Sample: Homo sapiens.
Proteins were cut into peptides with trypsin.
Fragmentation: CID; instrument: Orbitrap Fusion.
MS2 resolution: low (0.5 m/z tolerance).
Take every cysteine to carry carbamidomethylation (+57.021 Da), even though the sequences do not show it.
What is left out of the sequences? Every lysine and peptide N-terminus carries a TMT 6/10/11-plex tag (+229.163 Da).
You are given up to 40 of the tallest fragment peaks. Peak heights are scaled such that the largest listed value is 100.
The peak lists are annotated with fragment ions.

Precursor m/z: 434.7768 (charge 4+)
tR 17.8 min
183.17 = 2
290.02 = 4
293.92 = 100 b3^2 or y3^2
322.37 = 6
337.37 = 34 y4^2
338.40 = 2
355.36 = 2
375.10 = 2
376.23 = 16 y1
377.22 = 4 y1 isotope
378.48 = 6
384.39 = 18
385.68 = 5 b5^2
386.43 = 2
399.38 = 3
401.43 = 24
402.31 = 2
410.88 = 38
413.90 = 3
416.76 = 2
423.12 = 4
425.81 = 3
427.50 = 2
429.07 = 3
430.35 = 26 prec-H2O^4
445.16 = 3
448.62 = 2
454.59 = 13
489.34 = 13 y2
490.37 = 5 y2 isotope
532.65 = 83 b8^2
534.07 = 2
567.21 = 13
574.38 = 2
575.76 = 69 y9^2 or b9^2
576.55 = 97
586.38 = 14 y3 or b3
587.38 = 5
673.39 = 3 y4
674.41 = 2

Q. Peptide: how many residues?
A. Length: 12 residues.

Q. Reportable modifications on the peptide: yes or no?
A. No.

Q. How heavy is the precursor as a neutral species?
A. 1735.078 Da [(m/z − 1.00728) × 4].

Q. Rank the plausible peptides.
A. REAALPPVSPLK (secure, 99%)

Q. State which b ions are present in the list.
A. b5 and b8.